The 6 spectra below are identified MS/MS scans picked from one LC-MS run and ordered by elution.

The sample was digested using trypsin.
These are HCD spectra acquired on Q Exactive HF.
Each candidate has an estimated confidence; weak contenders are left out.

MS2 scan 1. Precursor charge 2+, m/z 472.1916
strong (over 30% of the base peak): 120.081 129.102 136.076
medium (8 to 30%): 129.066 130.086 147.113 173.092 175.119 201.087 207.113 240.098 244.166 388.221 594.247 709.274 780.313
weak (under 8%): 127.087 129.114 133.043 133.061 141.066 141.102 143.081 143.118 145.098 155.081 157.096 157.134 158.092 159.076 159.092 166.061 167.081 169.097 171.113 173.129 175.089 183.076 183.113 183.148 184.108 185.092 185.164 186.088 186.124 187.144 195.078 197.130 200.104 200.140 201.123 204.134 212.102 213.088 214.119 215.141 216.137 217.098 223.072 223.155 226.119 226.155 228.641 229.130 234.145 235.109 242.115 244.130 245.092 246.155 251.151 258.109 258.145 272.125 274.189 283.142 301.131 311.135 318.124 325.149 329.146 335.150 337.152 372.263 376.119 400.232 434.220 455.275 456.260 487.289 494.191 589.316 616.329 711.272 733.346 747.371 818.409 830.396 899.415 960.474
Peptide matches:
1. YADC[Carbamidomethyl]VC[Carbamidomethyl]R, probability 99%
Modifications: carbamidomethylation on C4 and carbamidomethylation on C6 | Calculated mass: 942.3688 Da | Intensity explained: 34% | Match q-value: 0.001
Matched peaks: [(129.114, "imm. R"), (133.043, "imm. C(cam)"), (136.076, "imm. Y"), (158.092, "y1-NH3"), (175.119, "y1"), (207.113, "a2"), (217.098, "b2-H2O"), (235.109, "b2"), (318.124, "y2-NH3"), (335.150, "y2"), (434.220, "y3"), (594.247, "y4"), (709.274, "y5"), (780.313, "y6")]

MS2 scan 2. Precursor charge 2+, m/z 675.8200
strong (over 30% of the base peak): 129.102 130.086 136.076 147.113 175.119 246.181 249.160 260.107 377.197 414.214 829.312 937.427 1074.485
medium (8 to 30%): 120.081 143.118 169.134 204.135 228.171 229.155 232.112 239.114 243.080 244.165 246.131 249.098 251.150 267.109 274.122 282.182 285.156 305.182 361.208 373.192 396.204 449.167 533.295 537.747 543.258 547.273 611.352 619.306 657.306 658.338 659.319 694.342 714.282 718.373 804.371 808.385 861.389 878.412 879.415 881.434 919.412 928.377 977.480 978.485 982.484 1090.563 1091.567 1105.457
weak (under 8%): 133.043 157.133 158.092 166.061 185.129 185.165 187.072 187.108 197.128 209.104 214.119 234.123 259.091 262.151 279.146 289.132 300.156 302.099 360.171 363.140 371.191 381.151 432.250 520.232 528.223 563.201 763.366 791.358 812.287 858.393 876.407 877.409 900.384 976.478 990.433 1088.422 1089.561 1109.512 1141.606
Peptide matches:
1. YIHENFGEDVK, probability 99%
Modifications: none | Calculated mass: 1349.6252 Da | Intensity explained: 54% | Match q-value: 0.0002
Matched peaks: [(120.081, "imm. F"), (129.102, "y1-H2O"), (130.086, "y1-NH3"), (136.076, "imm. Y"), (147.113, "y1"), (187.072, "int. GE"), (228.171, "y2-H2O"), (229.155, "y2-NH3"), (239.114, "int. HE-CO"), (246.181, "y2"), (249.098, "int. HE-H2O"), (249.160, "a2"), (251.150, "int. IH"), (267.109, "int. HE"), (302.099, "int. GED"), (361.208, "y3"), (363.140, "int. HEN-H2O"), (381.151, "int. HEN"), (396.204, "b3-H2O"), (414.214, "b3"), (449.167, "int. FGED"), (528.223, "int. HENF"), (537.747, "y9++"), (543.258, "b4"), (547.273, "y5"), (657.306, "b5"), (694.342, "y6"), (791.358, "y7-NH3"), (804.371, "b6"), (808.385, "y7"), (861.389, "b7"), (919.412, "y8-H2O"), (937.427, "y8"), (990.433, "b8"), (1074.485, "y9"), (1105.457, "b9")]

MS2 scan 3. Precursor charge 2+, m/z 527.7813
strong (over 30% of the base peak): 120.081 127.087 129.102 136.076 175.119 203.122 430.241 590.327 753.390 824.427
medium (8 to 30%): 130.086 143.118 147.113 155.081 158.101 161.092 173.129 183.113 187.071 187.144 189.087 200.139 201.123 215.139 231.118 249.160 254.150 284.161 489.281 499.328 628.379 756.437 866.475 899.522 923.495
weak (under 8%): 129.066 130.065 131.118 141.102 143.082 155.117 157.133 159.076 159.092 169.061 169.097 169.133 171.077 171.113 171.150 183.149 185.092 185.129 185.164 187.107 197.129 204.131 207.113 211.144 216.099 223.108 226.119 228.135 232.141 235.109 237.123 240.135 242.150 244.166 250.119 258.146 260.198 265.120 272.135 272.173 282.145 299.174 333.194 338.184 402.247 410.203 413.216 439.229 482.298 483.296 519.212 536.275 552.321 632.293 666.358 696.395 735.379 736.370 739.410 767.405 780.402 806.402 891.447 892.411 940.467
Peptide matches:
1. TSIYTSLNR, probability 99%
Modifications: none | Calculated mass: 1053.5455 Da | Intensity explained: 28% | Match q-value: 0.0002
Matched peaks: [(136.076, "imm. Y"), (161.092, "a2"), (171.077, "b2-H2O"), (175.119, "y1"), (189.087, "b2"), (272.135, "y2-NH3"), (284.161, "b3-H2O"), (402.247, "y3"), (489.281, "y4"), (590.327, "y5"), (735.379, "y6-H2O"), (736.370, "y6-NH3"), (753.390, "y6"), (866.475, "y7")]

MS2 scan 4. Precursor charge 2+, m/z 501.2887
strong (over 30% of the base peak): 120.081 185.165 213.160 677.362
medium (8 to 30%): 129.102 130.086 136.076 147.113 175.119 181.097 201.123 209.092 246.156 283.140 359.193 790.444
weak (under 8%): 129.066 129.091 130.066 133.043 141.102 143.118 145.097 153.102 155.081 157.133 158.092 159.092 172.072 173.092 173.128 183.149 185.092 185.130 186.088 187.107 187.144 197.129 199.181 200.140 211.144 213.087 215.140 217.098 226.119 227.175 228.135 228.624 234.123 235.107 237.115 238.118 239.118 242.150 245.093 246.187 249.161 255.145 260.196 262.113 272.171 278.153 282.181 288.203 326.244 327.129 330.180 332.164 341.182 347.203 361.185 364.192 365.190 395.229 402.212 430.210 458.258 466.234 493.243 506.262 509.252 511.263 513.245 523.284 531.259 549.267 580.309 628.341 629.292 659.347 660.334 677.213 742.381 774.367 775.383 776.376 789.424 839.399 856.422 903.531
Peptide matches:
1. IVSIMVPDK, probability 95%
Modifications: none | Calculated mass: 1000.5627 Da | Intensity explained: 37% | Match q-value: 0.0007
Matched peaks: [(129.102, "y1-H2O"), (130.086, "y1-NH3"), (147.113, "y1"), (185.165, "a2"), (213.160, "b2"), (282.181, "b3-H2O"), (332.164, "int. SIM"), (341.182, "y3-H2O"), (359.193, "y3"), (458.258, "y4"), (789.424, "y7")]

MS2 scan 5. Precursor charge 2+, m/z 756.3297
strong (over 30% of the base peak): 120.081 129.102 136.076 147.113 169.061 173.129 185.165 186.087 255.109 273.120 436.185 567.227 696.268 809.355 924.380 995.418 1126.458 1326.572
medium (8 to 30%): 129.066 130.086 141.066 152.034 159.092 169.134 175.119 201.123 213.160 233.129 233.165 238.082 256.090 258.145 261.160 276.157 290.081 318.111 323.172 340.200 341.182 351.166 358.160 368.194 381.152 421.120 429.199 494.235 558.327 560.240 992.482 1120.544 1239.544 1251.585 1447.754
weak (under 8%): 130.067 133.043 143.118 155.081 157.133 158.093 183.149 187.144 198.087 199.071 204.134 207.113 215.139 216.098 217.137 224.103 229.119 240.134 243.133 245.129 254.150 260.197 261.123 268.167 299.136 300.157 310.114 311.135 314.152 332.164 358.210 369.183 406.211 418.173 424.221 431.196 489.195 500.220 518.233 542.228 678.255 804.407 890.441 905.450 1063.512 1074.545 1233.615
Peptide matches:
1. GQSLMADLEMC[Carbamidomethyl]EK, probability 99%
Modifications: carbamidomethylation on C11 | Calculated mass: 1510.6466 Da | Intensity explained: 63% | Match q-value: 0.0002
Matched peaks: [(129.102, "y1-H2O"), (130.086, "y1-NH3"), (133.043, "imm. C(cam)"), (147.113, "y1"), (158.093, "a2"), (169.061, "b2-NH3"), (173.129, "int. SL-CO"), (186.087, "b2"), (198.087, "int. QS-H2O"), (201.123, "int. SL"), (215.139, "int. LE-CO"), (216.098, "int. QS"), (229.119, "int. DL"), (243.133, "int. LE"), (255.109, "b3-H2O"), (256.090, "b3-NH3"), (258.145, "y2-H2O"), (273.120, "b3"), (276.157, "y2"), (290.081, "int. C[Carbamidomethyl]E"), (300.157, "int. ADL"), (314.152, "int. SLM-H2O"), (318.111, "int. MAD"), (332.164, "int. SLM"), (358.160, "int. DLE"), (368.194, "b4-H2O"), (418.173, "y3-H2O"), (421.120, "int. EMC[Carbamidomethyl]"), (429.199, "int. ADLE"), (431.196, "int. LMAD"), (436.185, "y3"), (500.220, "b5-NH3"), (567.227, "y4"), (678.255, "y5-H2O"), (696.268, "y5"), (809.355, "y6"), (924.380, "y7"), (995.418, "y8"), (1126.458, "y9"), (1239.544, "y10"), (1326.572, "y11")]

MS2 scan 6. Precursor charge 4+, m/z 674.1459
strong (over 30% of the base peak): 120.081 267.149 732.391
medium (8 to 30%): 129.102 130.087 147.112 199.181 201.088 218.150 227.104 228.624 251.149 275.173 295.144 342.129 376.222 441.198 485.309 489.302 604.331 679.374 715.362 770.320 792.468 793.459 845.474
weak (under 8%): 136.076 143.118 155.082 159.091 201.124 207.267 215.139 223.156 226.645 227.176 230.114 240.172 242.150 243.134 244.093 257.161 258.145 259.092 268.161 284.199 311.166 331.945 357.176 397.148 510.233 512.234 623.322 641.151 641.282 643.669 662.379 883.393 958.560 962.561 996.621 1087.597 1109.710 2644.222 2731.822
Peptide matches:
1. HLVESLLIGLLSDGHILLEGVPGLAK, probability 90%
Modifications: none | Calculated mass: 2692.5527 Da | Intensity explained: 21% | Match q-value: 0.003
Matched peaks: [(129.102, "y1-H2O"), (130.087, "y1-NH3"), (147.112, "y1"), (201.124, "y2-NH3"), (218.150, "y2"), (223.156, "a2"), (251.149, "b2"), (485.309, "y5"), (679.374, "b6"), (792.468, "b7"), (962.561, "b9"), (996.621, "y10"), (1109.710, "y11")]